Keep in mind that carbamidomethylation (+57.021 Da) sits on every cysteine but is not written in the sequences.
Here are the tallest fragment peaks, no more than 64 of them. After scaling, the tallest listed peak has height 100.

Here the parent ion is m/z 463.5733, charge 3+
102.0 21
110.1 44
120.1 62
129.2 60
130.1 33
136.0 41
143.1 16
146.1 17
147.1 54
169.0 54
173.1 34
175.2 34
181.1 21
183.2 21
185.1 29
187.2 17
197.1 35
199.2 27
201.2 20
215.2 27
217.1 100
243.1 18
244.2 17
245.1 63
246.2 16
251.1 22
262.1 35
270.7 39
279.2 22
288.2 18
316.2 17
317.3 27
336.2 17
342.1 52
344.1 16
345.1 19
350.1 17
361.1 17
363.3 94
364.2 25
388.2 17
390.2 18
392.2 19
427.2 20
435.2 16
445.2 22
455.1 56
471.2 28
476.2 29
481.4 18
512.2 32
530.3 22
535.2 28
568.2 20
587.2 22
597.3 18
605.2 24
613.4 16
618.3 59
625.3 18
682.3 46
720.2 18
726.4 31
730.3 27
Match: GFHLITDEITDK - 99%
Chemical formula: C62H97N15O21
Matched intensity: 29%
Cleavages seen: 9 of 11
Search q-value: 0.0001
Observed mass: 1387.698 Da
Order not shown by the fragments: G1-H3
Ions assigned: 110.1 imm H; 120.1 imm F; 147.1 y1; 262.1 y2; 342.1 b3; 345.1 y3-H2O; 361.1 y6++; 363.3 y3; 364.2 y3 M+1; 427.2 a4; 455.1 b4; 476.2 y4; 568.2 b5; 587.2 y5-H2O; 605.2 y5

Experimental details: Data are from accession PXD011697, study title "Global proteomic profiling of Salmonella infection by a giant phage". Sample origin: Salmonella phage SPN3US. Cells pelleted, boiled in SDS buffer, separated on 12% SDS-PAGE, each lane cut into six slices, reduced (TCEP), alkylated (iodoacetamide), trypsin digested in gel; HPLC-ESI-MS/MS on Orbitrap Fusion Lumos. Digestion of the proteins employed trypsin. The spectra were recorded on Orbitrap Fusion Lumos. The fragment scans are low resolution (about ±0.5 m/z).